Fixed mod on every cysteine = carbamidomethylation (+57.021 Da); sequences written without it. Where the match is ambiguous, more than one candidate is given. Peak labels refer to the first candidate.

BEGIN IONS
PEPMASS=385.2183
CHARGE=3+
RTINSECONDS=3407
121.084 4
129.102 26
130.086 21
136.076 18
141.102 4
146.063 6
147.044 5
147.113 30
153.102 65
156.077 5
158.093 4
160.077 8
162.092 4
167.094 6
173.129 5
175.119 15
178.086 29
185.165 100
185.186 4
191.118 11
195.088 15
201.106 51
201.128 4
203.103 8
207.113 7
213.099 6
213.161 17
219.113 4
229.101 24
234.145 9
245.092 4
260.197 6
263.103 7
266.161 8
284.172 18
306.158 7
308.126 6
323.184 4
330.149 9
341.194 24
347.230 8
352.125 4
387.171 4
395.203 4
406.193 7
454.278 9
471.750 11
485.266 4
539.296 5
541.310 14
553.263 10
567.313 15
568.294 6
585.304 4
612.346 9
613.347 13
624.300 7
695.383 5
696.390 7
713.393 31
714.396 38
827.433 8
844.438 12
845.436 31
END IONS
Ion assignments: 129.102 (y1-18); 130.086 (y1-17); 147.113 (y1); 185.165 (a2); 213.161 (b2); 266.161 (y2-18); 284.172 (y2); 323.184 (y3-18); 330.149 (int PMT); 341.194 (y3); 395.203 (int SLGH); 454.278 (y4); 541.310 (y5); 612.346 (y6); 613.347 (b6); 695.383 (y7-18); 713.393 (y7); 844.438 (y8)
Best match: LVPMTASLGHK
Confidence in the match: confident, 99%
Not ruled out: none
Modifications: none
Calculated monoisotopic mass: 1152.6325 Da
Error: +0.5 ppm
Share of listed intensity explained: 41%
Backbone bonds with an ion: 9 of 10
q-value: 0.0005
Residues the ladder does not order: L1-V2

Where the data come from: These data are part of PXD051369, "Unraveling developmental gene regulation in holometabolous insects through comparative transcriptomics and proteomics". The analysed material came from Bombyx mori. Experimental condition: material: whole animal; time: egg, freshly laid (white); stage: egg. Proteins were cut into peptides with trypsin. Instrument and fragmentation method: Orbitrap Exploris 480, HCD.